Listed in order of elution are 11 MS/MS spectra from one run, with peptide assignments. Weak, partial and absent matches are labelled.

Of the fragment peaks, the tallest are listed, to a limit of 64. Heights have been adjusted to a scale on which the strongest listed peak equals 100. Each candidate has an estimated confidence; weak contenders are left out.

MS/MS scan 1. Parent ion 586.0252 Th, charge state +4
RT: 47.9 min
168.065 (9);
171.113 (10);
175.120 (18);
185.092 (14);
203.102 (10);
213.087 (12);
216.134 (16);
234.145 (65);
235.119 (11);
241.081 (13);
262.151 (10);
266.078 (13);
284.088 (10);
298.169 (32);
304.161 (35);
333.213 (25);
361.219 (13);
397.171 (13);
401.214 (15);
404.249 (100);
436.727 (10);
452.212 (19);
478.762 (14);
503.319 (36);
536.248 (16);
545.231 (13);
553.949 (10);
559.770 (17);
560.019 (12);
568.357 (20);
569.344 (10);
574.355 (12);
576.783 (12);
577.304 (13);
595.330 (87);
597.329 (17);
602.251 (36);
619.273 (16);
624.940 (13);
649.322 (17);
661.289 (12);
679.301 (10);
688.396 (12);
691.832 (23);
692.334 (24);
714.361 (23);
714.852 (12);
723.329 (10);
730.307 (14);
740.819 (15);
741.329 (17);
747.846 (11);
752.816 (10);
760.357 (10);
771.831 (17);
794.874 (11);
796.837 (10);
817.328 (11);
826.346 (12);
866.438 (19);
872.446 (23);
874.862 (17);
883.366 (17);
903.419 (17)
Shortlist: {"KYEDIC[Carbamidomethyl]PSTH[Carbamidomethyl]NMNVPHVSR": "very low, 25%", "KYEDIC[Carbamidomethyl]PSTHNM[Carbamidomethyl]NVPHVSR": "very low, 5%"}
Too few site-determining ions to place the modification firmly.
Observed mass: 2340.072 Da
Assigned peaks for the first candidate:
* 175.120 = y1
* 262.151 = y2
* 298.169 = y5++
* 361.219 = y3
* 595.330 = y5
* 649.322 = b5

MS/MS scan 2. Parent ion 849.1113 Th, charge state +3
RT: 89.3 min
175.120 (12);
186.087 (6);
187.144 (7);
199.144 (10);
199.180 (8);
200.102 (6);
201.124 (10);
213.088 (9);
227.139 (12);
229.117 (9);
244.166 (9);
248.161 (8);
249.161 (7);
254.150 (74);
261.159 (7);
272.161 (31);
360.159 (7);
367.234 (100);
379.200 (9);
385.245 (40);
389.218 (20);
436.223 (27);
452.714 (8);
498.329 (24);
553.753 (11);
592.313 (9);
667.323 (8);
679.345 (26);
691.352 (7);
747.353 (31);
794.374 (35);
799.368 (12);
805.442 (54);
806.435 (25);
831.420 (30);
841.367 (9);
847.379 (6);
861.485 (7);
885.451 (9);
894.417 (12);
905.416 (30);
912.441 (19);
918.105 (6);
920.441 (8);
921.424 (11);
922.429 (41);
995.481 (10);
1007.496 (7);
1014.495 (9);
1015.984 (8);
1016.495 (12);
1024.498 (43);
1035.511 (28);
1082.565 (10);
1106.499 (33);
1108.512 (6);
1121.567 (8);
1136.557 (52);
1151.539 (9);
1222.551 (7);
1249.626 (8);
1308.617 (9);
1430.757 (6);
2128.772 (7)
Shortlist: {"[Carbamidomethyl]-ITLIPNKEENSLTIQDSGVGMTK": "medium, 75%"}
Observed mass: 2544.312 Da
Assigned peaks:
* 201.124 = internal-SL
* 244.166 = a2
* 248.161 = y2
* 254.150 = b2-H2O
* 272.161 = b2
* 367.234 = b3-H2O
* 379.200 = y3
* 385.245 = b3
* 436.223 = y4
* 452.714 = y9-H2O++
* 498.329 = b4
* 592.313 = y6
* 679.345 = y7
* 794.374 = y8
* 922.429 = y9
* 1015.984 = y19-NH3++
* 1016.495 = y19-NH3++ iso1
* 1024.498 = y19++
* 1035.511 = y10
* 1136.557 = y11

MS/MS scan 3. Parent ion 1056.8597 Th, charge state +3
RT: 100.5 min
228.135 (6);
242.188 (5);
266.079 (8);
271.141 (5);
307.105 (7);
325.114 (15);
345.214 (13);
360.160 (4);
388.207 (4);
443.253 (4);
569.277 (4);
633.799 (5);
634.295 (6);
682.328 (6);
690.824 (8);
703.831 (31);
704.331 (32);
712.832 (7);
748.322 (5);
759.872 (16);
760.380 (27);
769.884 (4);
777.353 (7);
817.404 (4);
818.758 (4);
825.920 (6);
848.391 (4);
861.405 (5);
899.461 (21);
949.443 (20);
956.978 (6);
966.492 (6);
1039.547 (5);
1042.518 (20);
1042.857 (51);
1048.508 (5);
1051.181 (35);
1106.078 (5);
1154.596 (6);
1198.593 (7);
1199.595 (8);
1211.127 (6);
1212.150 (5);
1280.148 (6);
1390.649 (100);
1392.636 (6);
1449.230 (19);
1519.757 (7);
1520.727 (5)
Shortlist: {"[Carbamyl]-ALMDHHIYLEGTLLKPNMVTAGQSC[Carbamidomethyl]PTK": "very low, 30%"}
Observed mass: 3167.557 Da
Assigned peaks:
* 228.135 = b2
* 242.188 = internal-LK
* 345.214 = y3
* 360.160 = internal-LMD
* 388.207 = internal-HHI
* 569.277 = b9++
* 633.799 = b10++
* 634.295 = b10++ iso1
* 703.831 = b12-H2O++
* 704.331 = b12-H2O++ iso1
* 712.832 = b12++
* 748.322 = b6
* 759.872 = y14++
* 760.380 = b13-H2O++
* 777.353 = y7
* 825.920 = b14++
* 848.391 = y8
* 861.405 = b7
* 949.443 = y9
* 1048.508 = y10
* 1051.181 = p-NH3+++
* 1154.596 = y21++
* 1211.127 = y22++
* 1280.148 = b23-H2O++
* 1390.649 = y13
* 1519.757 = b13-H2O

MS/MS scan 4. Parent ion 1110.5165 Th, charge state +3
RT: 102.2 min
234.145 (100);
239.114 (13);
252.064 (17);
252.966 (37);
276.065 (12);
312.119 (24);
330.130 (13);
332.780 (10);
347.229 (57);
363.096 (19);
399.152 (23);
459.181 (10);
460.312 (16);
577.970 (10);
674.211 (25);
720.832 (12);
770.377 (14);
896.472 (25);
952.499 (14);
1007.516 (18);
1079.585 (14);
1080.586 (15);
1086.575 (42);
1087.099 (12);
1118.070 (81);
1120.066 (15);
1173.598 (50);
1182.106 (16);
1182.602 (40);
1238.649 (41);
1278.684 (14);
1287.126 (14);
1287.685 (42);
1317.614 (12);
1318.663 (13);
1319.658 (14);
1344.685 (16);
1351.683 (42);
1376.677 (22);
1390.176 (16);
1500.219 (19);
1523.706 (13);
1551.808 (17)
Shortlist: {"EAESC[Carbamidomethyl]DC[Carbamidomethyl]IQGFQLTHSLGGGTGSGM[Oxidation]GTLLISK at M+2": "low, 45%", "EAESC[Carbamidomethyl]DC[Carbamidomethyl]LQGFQLTHSLGGGTGSGM[Oxidation]GTLLISK at M+2": "low, 45%"}
The I/L forms fit the peaks equally well.
Observed mass: 3328.528 Da (M+2 peak)
Assigned peaks for the first candidate:
* 234.145 = y2
* 239.114 = internal-TH
* 276.065 = internal-C[Carbamidomethyl]D
* 312.119 = b3-H2O
* 330.130 = b3
* 347.229 = y3
* 363.096 = internal-SC[Carbamidomethyl]D
* 399.152 = b4-H2O
* 460.312 = y4
* 674.211 = b6-H2O
* 1007.516 = y21-NH3++
* 1079.585 = y11
* 1080.586 = y11 iso1
* 1118.070 = y23++
* 1173.598 = y24-NH3++
* 1182.106 = y24++
* 1182.602 = y24++ iso1
* 1238.649 = y25++
* 1287.685 = y15-CH4SO
* 1318.663 = y26++
* 1351.683 = y15
* 1551.808 = y17

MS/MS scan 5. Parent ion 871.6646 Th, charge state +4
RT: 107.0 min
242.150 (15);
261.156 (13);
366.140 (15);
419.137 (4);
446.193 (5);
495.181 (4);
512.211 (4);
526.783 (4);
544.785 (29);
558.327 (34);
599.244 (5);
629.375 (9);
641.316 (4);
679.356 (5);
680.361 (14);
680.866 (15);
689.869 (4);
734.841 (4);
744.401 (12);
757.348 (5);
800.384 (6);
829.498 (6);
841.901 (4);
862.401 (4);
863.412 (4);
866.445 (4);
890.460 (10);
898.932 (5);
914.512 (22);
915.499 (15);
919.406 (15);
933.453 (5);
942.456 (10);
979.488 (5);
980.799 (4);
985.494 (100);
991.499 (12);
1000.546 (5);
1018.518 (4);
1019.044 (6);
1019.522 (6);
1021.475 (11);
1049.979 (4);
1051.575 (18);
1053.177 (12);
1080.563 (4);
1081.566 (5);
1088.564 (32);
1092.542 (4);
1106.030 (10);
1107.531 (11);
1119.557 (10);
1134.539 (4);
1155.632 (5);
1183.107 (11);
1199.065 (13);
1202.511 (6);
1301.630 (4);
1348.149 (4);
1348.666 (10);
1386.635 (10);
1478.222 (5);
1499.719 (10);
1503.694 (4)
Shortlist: {"FNGGGHLNHSIFWTN[Deamidated]LSPNGGGEPTGELMEAIK at M+1": "low, 40%", "FN[Deamidated]GGGHLNHSIFWTNLSPNGGGEPTGELMEAIK at M+1": "very low, 30%", "FNGGGHLNHSIFWTNLSPN[Deamidated]GGGEPTGELMEAIK at M+1": "very low, 15%"}
Protein match: Superoxide dismutase (NEMVEDRAFT_v1g236349, A7RHP7) | Taxon: Nematostella vectensis | Observed mass: 3482.629 Da (M+1 peak)
Assigned peaks for the first candidate:
* 544.785 = y10++
* 641.316 = b12++
* 800.384 = y16++
* 890.460 = y8
* 898.932 = b16++
* 933.453 = b17-H2O++
* 942.456 = b17++
* 991.499 = y9
* 1021.475 = b10
* 1088.564 = y10
* 1134.539 = b11
* 1503.694 = b29-NH3++

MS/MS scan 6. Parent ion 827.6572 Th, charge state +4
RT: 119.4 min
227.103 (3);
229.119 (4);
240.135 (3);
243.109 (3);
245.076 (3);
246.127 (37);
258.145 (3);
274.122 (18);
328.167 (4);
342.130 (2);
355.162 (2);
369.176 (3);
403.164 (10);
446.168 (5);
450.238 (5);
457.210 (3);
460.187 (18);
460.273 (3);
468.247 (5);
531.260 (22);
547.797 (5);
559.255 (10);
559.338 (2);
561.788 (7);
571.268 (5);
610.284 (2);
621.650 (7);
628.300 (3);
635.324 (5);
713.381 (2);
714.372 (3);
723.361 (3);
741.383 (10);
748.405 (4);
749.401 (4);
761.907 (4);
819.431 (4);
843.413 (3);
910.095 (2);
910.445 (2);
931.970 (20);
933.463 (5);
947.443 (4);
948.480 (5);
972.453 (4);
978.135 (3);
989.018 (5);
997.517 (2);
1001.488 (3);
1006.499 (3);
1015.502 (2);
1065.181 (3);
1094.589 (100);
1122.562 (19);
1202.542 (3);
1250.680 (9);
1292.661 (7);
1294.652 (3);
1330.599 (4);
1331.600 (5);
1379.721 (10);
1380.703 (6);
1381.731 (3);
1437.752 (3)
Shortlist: {"IDDEEKIETEQLPEDTKGIPEFWLTAMK at M+2": "medium, 80%", "IDDEEKIETEQ[Deamidated]LPEDTKGIPEFWLTAMK at M+1": "very low, 10%"}
The 1 Da shift has two readings: isotope or deamidation.
Protein match: Nucleosome assembly protein 1-like 1 (NEMVEDRAFT_v1g236778, A7RZK7) | Taxon: Nematostella vectensis | Observed mass: 3306.600 Da (M+2 peak)
Assigned peaks for the first candidate:
* 229.119 = b2
* 450.238 = y4
* 561.788 = y9++
* 621.650 = y16+++
* 749.401 = y6
* 843.413 = b7
* 931.970 = y16++
* 972.453 = b8
* 1122.562 = y9
* 1202.542 = b10
* 1292.661 = y11
* 1330.599 = b11
* 1331.600 = b11 iso1

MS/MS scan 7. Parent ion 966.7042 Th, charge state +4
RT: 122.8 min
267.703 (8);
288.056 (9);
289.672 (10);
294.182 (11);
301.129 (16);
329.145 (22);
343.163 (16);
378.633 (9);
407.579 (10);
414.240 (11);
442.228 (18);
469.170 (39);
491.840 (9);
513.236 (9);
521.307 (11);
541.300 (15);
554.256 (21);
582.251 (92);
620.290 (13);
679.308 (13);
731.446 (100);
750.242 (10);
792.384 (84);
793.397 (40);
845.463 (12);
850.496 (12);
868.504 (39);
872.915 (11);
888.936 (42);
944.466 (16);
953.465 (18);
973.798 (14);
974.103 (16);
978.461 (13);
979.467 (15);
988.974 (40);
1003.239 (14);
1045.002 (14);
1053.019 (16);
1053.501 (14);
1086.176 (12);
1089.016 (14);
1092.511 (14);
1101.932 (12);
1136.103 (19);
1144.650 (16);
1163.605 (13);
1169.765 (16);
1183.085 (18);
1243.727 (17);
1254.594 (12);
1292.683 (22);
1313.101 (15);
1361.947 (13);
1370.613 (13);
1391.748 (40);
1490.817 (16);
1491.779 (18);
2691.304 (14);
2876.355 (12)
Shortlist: {"SHEDLPIWNFDGSSTAQAEGC[Carbamidomethyl]NSDVYLHPINIFK at M+2": "fairly high, 95%"}
Protein match: Glutamine synthetase (NEMVEDRAFT_v1g243257, A7S6S5) | Taxon: Nematostella vectensis | Observed mass: 3862.788 Da (M+2 peak)
Assigned peaks:
* 294.182 = y2
* 301.129 = internal-WN
* 329.145 = internal-QAE
* 469.170 = b4
* 521.307 = y4
* 554.256 = a5
* 582.251 = b5
* 620.290 = b10++
* 679.308 = b6
* 731.446 = y6
* 792.384 = b7
* 868.504 = y7
* 888.936 = y15++
* 944.466 = y16-H2O++
* 953.465 = y16++
* 978.461 = b8
* 979.467 = b8 iso1
* 988.974 = y17++
* 1053.019 = y18++
* 1092.511 = b9
* 1144.650 = y9
* 1243.727 = y10
* 1254.594 = y23++

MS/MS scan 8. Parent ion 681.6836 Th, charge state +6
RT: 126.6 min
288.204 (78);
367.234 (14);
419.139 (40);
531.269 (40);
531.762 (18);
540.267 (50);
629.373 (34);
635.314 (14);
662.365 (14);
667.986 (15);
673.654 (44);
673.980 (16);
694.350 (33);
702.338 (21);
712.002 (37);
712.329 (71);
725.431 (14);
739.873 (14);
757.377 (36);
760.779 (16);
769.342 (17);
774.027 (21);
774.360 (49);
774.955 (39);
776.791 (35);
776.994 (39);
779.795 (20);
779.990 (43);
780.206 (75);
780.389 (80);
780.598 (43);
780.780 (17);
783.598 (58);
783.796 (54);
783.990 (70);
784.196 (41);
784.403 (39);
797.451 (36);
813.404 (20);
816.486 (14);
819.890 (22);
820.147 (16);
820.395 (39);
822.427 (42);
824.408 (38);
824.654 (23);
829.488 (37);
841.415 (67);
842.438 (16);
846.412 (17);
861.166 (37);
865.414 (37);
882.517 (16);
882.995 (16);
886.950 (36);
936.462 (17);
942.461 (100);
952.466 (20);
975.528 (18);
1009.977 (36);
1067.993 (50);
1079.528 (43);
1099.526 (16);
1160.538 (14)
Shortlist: {"GILSLRYPIEHGIVTNWDDMEKIWHHTFYNELR at M+2": "medium, 80%", "GILSLRYPIEHGIVTN[Deamidated]WDDMEKIWHHTFYNELR at M+1": "very low, 5%"}
The 1 Da shift has two readings: isotope or deamidation.
Protein match: Actin (NEMVEDRAFT_v1g213250, A7SJK6) | Taxon: Nematostella vectensis | Observed mass: 4084.058 Da (M+2 peak)
Assigned peaks for the first candidate:
* 288.204 = y2
* 531.269 = y8-H2O++
* 531.762 = y8-NH3++
* 540.267 = y8++
* 635.314 = y14+++
* 673.654 = y15+++
* 694.350 = y5
* 712.002 = y16+++
* 774.027 = y17+++
* 774.360 = y17+++ iso1
* 774.955 = b14++
* 822.427 = y12++
* 824.408 = y6-NH3
* 841.415 = y6
* 882.517 = b8-H2O
* 886.950 = y13++
* 942.461 = y7
* 952.466 = y14++
* 975.528 = b17++
* 1009.977 = y15++
* 1079.528 = y8
* 1160.538 = y17++

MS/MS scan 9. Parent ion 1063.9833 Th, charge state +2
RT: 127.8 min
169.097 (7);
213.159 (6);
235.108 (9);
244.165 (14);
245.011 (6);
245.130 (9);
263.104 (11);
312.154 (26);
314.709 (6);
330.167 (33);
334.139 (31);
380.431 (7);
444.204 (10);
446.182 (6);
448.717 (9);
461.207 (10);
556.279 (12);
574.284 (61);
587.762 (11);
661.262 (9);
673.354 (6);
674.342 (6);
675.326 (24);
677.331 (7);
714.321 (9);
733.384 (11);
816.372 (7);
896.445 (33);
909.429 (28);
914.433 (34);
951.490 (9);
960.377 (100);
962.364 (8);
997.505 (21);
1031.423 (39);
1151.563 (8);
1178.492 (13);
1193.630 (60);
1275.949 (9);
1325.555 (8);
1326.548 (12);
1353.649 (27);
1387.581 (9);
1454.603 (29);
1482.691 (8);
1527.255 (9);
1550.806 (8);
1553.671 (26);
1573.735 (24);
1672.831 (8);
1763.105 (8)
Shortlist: {"ESLMLVEFFAPW[Oxidation]C[Carbamidomethyl]GHC[Carbamidomethyl]K": "low, 50%", "ESLMLVEFFAP[Oxidation]WC[Carbamidomethyl]GHC[Carbamidomethyl]K": "very low, 25%"}
Too few site-determining ions to place the modification firmly.
Observed mass: 2125.952 Da
Assigned peaks for the first candidate:
* 169.097 = internal-AP
* 213.159 = internal-LV
* 245.130 = internal-LM
* 312.154 = b3-H2O
* 330.167 = b3
* 444.204 = y3
* 461.207 = b4
* 556.279 = b5-H2O
* 574.284 = b5
* 661.262 = y5
* 673.354 = b6
* 960.377 = y7
* 1031.423 = y8
* 1178.492 = y9
* 1325.555 = y10
* 1326.548 = y10 iso1
* 1454.603 = y11
* 1553.671 = y12

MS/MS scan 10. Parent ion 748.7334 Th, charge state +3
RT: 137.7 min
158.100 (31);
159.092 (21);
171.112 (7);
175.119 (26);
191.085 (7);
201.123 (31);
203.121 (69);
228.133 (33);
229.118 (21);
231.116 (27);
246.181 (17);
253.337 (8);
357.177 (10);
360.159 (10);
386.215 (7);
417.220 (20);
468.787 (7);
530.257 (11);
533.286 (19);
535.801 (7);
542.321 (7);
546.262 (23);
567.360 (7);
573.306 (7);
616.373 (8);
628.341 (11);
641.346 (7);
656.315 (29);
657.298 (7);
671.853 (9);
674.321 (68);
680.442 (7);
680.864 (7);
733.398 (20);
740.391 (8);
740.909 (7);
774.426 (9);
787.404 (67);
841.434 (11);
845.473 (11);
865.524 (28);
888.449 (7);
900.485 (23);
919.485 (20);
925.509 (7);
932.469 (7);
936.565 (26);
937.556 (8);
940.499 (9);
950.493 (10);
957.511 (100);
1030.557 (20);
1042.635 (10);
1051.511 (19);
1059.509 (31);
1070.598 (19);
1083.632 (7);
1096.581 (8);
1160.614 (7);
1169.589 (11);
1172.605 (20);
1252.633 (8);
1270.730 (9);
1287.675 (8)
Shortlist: {"SMDKQALLDGLLGLLQENQR at M+2": "fairly high, 90%"}
Protein match: Transport and Golgi organization protein 2 homolog (NEMVEDRAFT_v1g243974, A7SAI6) | Taxon: Nematostella vectensis | Observed mass: 2243.178 Da (M+2 peak)
Assigned peaks:
* 171.112 = internal-GL
* 175.119 = y1
* 191.085 = a2
* 201.123 = internal-LD-CO
* 229.118 = internal-LD
* 417.220 = y3
* 530.257 = b10++
* 535.801 = y9++
* 546.262 = y4
* 656.315 = y5-H2O
* 657.298 = y5-NH3
* 671.853 = b13++
* 674.321 = y5
* 787.404 = y6
* 900.485 = y7
* 957.511 = y8
* 1059.509 = b10
* 1070.598 = y9
* 1172.605 = b11

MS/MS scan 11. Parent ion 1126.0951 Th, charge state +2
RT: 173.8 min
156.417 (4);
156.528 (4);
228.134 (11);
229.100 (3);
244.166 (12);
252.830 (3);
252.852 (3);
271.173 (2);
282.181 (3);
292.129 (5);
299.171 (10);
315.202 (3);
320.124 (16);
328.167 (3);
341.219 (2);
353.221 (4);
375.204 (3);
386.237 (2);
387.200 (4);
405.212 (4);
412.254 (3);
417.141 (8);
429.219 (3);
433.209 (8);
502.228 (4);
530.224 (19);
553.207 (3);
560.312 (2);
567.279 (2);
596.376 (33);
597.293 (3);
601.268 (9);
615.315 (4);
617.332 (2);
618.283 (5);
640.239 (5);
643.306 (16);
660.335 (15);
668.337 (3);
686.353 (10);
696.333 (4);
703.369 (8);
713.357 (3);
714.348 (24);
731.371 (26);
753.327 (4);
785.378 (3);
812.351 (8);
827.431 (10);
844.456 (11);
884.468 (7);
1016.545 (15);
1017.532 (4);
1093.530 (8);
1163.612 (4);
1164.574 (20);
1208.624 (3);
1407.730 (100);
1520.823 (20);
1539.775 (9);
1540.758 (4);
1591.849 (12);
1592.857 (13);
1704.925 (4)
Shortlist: {"N[Deamidated]GFINLALPFFGFSEPIAAPK": "medium, 65%"}
Observed mass: 2250.176 Da
Assigned peaks:
* 228.134 = internal-IN
* 244.166 = y2
* 282.181 = internal-ALP
* 292.129 = a3
* 299.171 = internal-NLA
* 315.202 = y3
* 320.124 = b3
* 341.219 = internal-INL
* 353.221 = internal-PIAA
* 375.204 = internal-FIN
* 386.237 = y4
* 405.212 = a4
* 412.254 = internal-INLA
* 433.209 = b4
* 530.224 = b5-NH3
* 596.376 = y6
* 643.306 = b6-NH3
* 660.335 = b6
* 713.357 = b7-H2O
* 714.348 = b7-NH3
* 731.371 = b7
* 827.431 = b8-NH3
* 844.456 = b8
* 1016.545 = y10
* 1163.612 = y11
* 1407.730 = y13
* 1520.823 = y14
* 1591.849 = y15
* 1592.857 = y15 iso1
* 1704.925 = y16

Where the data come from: Sample origin: Nematostella vectensis. Proteolysis was carried out with trypsin. Setup: Q Exactive, HCD.